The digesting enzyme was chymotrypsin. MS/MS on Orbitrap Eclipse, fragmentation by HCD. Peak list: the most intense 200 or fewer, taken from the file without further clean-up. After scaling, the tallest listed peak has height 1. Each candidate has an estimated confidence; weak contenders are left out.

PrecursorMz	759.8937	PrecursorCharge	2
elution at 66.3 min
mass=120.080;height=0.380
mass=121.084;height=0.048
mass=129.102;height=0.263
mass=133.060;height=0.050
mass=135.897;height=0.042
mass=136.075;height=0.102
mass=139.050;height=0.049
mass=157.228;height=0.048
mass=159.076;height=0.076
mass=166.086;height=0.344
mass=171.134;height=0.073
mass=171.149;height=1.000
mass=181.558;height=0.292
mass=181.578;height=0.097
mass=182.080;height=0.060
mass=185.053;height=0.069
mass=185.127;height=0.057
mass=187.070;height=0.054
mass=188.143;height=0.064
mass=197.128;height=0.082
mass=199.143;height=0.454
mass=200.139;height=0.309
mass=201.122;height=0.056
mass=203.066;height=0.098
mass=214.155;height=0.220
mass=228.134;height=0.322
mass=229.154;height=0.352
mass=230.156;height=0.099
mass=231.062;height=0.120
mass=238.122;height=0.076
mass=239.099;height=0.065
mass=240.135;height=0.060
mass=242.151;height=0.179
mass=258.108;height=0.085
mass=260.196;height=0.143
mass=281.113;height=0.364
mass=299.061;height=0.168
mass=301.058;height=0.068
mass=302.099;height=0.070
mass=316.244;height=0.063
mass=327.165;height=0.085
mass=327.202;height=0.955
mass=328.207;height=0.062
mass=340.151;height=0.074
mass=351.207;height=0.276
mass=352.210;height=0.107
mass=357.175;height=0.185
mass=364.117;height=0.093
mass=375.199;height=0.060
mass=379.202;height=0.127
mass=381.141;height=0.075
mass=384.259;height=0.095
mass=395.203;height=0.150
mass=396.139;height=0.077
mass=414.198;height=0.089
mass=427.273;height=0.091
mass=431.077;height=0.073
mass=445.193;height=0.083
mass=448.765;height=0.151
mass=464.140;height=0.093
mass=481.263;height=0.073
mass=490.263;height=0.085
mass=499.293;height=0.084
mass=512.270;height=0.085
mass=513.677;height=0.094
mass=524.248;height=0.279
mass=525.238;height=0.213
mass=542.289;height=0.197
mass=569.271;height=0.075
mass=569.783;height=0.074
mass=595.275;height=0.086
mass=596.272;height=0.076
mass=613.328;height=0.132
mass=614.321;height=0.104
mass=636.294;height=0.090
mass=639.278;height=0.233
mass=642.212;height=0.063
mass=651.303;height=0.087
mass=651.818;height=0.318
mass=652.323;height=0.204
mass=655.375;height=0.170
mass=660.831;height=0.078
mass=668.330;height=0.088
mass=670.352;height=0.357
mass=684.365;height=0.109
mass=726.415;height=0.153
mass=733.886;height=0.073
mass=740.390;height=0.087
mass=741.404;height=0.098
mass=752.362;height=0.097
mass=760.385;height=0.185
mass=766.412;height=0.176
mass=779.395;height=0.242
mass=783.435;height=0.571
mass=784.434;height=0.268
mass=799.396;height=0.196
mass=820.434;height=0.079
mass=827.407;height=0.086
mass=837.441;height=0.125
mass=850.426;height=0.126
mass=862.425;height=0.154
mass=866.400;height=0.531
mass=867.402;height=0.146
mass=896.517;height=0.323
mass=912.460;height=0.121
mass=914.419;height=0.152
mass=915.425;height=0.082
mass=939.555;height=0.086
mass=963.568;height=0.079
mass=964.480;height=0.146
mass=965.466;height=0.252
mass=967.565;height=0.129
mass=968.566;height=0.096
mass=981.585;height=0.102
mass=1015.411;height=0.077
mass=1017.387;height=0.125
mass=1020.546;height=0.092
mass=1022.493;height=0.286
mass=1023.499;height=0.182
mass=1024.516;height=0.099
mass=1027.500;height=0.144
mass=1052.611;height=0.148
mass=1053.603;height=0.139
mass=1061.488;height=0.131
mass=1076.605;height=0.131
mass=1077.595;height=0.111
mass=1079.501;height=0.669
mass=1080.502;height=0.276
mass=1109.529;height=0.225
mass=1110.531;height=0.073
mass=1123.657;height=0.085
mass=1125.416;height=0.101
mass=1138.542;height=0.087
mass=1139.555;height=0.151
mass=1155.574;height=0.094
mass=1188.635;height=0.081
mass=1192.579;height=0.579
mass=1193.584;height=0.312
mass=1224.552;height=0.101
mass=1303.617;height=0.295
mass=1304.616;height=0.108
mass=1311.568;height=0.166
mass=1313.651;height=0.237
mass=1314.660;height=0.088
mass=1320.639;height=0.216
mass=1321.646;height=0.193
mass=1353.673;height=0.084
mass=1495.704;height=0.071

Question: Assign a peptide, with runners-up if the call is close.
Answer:
* VVQIDNAKLAADDF (99%)

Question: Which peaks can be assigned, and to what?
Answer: 171.149 [a2] | 327.202 [b3] | 1079.501 [y10] | 1192.579 [y11] | 199.143 [b2] | 120.080 [F immonium] | 281.113 [y2] | 166.086 [y1] | 651.818 [y12-H2O^2+] | 1193.584 [y11 isotope] | 1303.617 [y12-NH3] | 1080.502 [y10 isotope] | 779.395 [y7] | 1320.639 [y12] | 652.323 [y12-H2O^2+ isotope] | 1321.646 [y12 isotope] | 357.175 [internal QID] | 1052.611 [b10] | 964.480 [y9] | 1061.488 [y10-H2O] | 850.426 [y8] | 1304.616 [y12-NH3 isotope] | 981.585 [b9] | 384.259 [internal AKLA] | 414.198 [internal IDNA] | 740.390 [b7] | 651.303 [y6] | 1123.657 [b11] | 258.108 [internal AAD] | 1353.673 [b13] | 963.568 [b9-H2O] | 660.831 [y12^2+] | 396.139 [y3] | 302.099 [internal ADD] | 328.207 [b3 isotope] | 121.084 [F immonium isotope]